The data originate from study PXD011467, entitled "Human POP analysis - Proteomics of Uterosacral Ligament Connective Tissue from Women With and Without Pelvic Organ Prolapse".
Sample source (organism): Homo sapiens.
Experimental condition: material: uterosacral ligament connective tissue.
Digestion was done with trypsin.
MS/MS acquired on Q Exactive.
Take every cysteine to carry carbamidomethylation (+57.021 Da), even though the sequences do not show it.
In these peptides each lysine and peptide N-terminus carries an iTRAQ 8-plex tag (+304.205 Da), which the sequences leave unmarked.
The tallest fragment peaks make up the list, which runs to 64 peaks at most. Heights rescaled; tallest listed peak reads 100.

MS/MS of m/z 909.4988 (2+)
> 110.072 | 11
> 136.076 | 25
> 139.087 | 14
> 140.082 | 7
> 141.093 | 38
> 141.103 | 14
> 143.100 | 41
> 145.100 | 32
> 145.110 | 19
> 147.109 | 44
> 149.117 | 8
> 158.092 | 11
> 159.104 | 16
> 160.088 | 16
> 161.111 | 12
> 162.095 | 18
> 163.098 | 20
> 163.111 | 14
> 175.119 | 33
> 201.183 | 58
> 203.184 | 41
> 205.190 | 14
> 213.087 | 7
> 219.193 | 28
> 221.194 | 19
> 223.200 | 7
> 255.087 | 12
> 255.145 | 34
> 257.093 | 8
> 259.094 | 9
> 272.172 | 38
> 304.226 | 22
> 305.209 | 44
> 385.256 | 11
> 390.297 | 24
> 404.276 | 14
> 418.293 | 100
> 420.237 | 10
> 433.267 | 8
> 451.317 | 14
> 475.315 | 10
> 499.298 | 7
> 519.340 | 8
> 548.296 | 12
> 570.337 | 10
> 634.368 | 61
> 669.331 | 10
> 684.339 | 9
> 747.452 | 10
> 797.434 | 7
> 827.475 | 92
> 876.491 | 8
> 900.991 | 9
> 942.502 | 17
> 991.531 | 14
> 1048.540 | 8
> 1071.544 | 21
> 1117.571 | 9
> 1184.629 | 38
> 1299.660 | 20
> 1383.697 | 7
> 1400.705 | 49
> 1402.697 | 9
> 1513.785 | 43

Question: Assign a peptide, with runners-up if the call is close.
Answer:
1. ITDIEN(+0.98)GSLANIPR [confident]

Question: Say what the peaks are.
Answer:
175.119	y1 +R
272.172	y2 +P
385.256	y3 +I
499.298	y4 +N
570.337	y5 +A
827.475	y8 +GSL
942.502	y9 +N(+0.98)
1071.544	y10 +E
1184.629	y11 +I
1299.660	y12 +D
1400.705	y13 +T
418.293	b1 +I
519.340	b2 +T
634.368	b3 +D
747.452	b4 +I
876.491	b5 +E
991.531	b6 +N(+0.98)
1048.540	b7 +G
158.092	y1-17
255.145	y2-17
1117.571	b8-18
390.297	a1
900.991	parent-17^2

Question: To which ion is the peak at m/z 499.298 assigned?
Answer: For m/z 499.298, the assignment is y4: the last 4 residues (NIPR), charge 1+.

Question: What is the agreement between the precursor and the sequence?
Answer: With a calculated m/z of 909.4991, the error comes to -0.4 ppm.

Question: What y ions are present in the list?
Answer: y1, y2, y3, y4, y5, y8, y9, y10, y11, y12 and y13.